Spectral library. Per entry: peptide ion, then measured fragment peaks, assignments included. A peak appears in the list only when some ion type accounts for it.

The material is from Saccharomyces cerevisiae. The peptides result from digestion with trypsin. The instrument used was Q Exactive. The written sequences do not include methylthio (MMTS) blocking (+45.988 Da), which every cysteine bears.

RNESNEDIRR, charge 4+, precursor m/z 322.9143
(102.056, 22)(immonium E) (112.087, 22)(immonium R-NH3) (175.119, 43)(y1) (222.656, 100)(y3(2+)) (271.151, 87)(b2) (344.692, 14)(y5(2+)) (393.198, 12)(y6-NH3(2+)) (400.194, 24)(b3) (401.711, 23)(y6(2+))
Assignment confidence: 99%

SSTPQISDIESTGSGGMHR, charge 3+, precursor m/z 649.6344
(175.119, 60)(y1) (258.108, 32)(b3-H2O) (500.233, 13)(y4) (557.260, 41)(y5) (644.289, 23)(y6) (701.315, 100)(y7) (779.357, 23)(y15-NH3(2+)) (802.355, 33)(y8) (889.384, 51)(y9) (1018.433, 38)(y10)
(1041.447, 57)(b10-NH3) (1246.529, 21)(y12) (1333.563, 33)(y13) (1446.637, 13)(y14)
Assignment confidence: 99%

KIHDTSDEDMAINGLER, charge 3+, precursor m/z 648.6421
(175.118, 20)(y1) (217.082, 2)(int. DT) (219.079, 5)(int. DM-CO) (245.076, 6)(int. DE) (247.074, 2)(int. DM) (285.155, 2)(int. ING) (287.134, 2)(y2-NH3) (304.160, 3)(y2) (360.101, 3)(int. DED) (361.229, 2)(b3-H2O)
(379.244, 7)(b3) (399.193, 8)(b7(2+)) (417.243, 3)(y3) (463.712, 2)(b8(2+)) (474.265, 35)(y4) (494.271, 5)(b4) (512.224, 4)(b9-H2O(2+)) (521.227, 34)(b9(2+)) (571.282, 17)(y5-NH3) (577.739, 2)(b10-H2O(2+))
(586.746, 10)(b10(2+)) (588.308, 100)(y5) (622.266, 10)(b11(2+)) (684.365, 6)(y6-NH3) (701.392, 82)(y6) (755.403, 6)(y7-NH3) (772.429, 64)(y7) (797.376, 9)(b7) (903.467, 13)(y8) (926.414, 7)(b8)
(1018.495, 6)(y9) (1023.431, 8)(b9-H2O) (1041.445, 46)(b9) (1172.480, 13)(b10) (1225.513, 4)(b11-H2O) (1243.521, 25)(b11)
Assignment confidence: 99%

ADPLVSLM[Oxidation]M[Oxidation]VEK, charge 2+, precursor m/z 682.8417
(102.055, 7)(immonium E) (129.102, 39)(y1-H2O) (130.086, 19)(y1-NH3) (147.113, 28)(y1) (159.076, 15)(a2) (187.071, 8)(b2) (256.129, 8)(a3) (258.144, 12)(y2-H2O) (284.123, 53)(b3) (310.211, 32)(int. PLV)
(326.170, 13)(int. DPL) (369.214, 32)(a4) (397.206, 33)(b4) (458.255, 6)(y4-CH4SO) (496.277, 21)(b5) (522.254, 13)(y4) (557.809, 19)(y10-CH4SO(2+)) (589.810, 26)(y10(2+)) (605.295, 22)(y5-CH4SO) (669.292, 21)(y5)
(718.372, 14)(y6-CH4SO) (782.374, 22)(y6) (805.409, 89)(y7-CH4SO) (869.409, 100)(y7) (904.477, 72)(y8-CH4SO) (968.477, 85)(y8) (1081.558, 22)(y9)
Assignment confidence: 99%

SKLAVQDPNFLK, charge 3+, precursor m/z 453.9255
(101.071, 46)(immonium Q) (120.081, 73)(immonium F) (129.102, 100)(y1-H2O) (130.086, 48)(y1-NH3) (147.112, 65)(y1) (216.134, 18)(b2) (260.196, 47)(y2) (309.684, 18)(y5(2+)) (400.254, 48)(b4) (407.265, 23)(y3)
(499.322, 25)(b5) (618.359, 93)(y5) (733.383, 27)(y6)
Assignment confidence: 99%

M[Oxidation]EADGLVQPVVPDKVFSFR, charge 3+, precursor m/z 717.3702
(169.133, 23)(int. PV-CO) (171.112, 4)(int. GL) (175.119, 11)(y1) (197.127, 19)(int. PV) (213.087, 10)(b2-CH4SO) (213.160, 4)(int. LV) (228.133, 12)(int. VQ) (244.092, 5)(int. ADG) (249.090, 17)(a2) (259.074, 6)(b2-H2O)
(277.084, 16)(b2) (284.123, 14)(b3-CH4SO) (286.139, 10)(int. DGL) (296.198, 10)(int. PVV) (325.186, 20)(int. VQP) (348.120, 18)(b3) (385.208, 5)(int. DGLV) (438.273, 5)(int. LVQP) (498.271, 11)(y8(2+)) (556.288, 14)(y4)
(569.254, 4)(b6-CH4SO) (633.252, 11)(b6) (645.865, 19)(y11(2+)) (655.352, 5)(y5) (668.325, 4)(b7-CH4SO) (700.888, 11)(y12-H2O(2+)) (732.319, 4)(b7) (783.447, 23)(y6) (796.385, 6)(b8-CH4SO) (860.368, 9)(b8)
(995.526, 100)(y8) (1094.599, 18)(y9) (1193.665, 5)(y10) (1290.719, 60)(y11) (1418.774, 11)(y12)
Assignment confidence: 99%